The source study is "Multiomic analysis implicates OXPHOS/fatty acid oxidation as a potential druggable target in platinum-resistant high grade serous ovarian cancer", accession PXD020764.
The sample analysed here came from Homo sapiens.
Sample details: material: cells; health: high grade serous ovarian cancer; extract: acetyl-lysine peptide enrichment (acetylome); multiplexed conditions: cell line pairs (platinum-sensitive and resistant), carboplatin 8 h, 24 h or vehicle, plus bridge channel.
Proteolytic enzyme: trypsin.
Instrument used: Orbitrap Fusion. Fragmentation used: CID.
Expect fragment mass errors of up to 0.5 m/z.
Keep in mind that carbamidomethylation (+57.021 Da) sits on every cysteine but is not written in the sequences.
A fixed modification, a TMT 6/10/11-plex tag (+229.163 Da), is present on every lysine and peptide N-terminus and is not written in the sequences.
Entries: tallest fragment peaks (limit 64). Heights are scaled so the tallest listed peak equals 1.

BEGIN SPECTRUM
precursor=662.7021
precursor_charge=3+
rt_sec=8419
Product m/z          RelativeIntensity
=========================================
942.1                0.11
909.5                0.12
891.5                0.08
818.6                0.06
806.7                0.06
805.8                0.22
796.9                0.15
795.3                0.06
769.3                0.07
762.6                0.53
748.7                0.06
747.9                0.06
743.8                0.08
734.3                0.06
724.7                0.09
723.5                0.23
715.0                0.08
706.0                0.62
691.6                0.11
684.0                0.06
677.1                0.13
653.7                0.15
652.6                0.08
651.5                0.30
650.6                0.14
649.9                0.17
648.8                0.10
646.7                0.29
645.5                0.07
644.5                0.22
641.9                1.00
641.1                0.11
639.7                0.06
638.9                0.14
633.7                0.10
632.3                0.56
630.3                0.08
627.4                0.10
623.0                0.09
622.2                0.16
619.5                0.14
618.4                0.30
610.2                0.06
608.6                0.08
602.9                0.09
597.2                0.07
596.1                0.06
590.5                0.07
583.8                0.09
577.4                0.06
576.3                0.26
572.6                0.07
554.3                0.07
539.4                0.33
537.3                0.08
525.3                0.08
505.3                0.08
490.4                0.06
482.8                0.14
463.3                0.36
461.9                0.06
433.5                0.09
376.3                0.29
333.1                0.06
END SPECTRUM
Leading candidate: ETHYFGLWFLSK
How sure: secure, 99%
Close rivals: none in contention
Modified residues: only the fixed ones | Elemental formula: C92[13C]8H142N18[15N]2O22 | Intensity explained: 37% | Backbone bonds with an ion: 6 of 11 | Species: Homo sapiens | Observed mass: 1985.084 Da | Order not fixed by the main ion series: E1-G6
Annotation: y1+ 376.3; y2+ 463.3; b6++ 482.8; b7++ 539.4; y3+ 576.3; y3+ M+1 577.4; b8++ 632.3; b9++ 706.0; y4+ 723.5; b10++ 762.6; b11-H2O++ 796.9; y5-H2O+ 891.5; y5+ 909.5